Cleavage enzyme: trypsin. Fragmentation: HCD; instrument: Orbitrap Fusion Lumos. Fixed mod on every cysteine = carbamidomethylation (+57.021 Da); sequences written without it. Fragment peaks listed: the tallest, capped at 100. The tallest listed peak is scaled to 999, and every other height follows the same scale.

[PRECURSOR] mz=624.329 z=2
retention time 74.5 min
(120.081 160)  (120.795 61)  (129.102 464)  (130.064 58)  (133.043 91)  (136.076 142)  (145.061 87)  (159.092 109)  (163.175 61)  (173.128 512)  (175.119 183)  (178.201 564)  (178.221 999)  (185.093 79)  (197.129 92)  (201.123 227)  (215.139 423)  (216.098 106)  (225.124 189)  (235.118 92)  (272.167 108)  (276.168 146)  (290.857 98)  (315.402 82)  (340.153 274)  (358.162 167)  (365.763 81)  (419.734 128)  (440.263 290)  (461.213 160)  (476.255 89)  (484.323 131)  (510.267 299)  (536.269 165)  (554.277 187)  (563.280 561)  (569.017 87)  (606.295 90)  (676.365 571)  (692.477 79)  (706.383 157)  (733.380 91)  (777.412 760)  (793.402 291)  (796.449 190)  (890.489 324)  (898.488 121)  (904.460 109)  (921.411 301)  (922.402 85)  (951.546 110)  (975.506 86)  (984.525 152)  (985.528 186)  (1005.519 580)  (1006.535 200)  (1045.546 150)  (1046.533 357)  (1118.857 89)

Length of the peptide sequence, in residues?
It contains 11 residues.

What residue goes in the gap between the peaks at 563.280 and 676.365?
Measured gap 113.085 versus residue mass 113.084: a match to leucine or isoleucine (L/I).

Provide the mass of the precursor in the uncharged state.
With 1.00728 as the proton mass, (m/z − 1.00728) × 2 = 1246.643 Da.

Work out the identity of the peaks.
  175.119 y(1)
  215.139 a(2)
  225.124 b(2)-H2O
  276.168 y(2)
  340.153 b(3)-H2O
  358.162 b(3)
  563.280 y(5)
  676.365 y(6)
  777.412 y(7)
  890.489 y(8)
  1005.519 y(9)

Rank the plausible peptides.
ELDLTISAETR, 0.99

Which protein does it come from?
Complement C5 (C5, F7GHV1), residues 1538 to 1548.

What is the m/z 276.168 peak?
m/z 276.168 represents y(2), namely the last 2 residues (TR), charge 1+.

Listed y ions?
y1, y2, y5, y6, y7, y8 and y9.

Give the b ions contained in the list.
b3.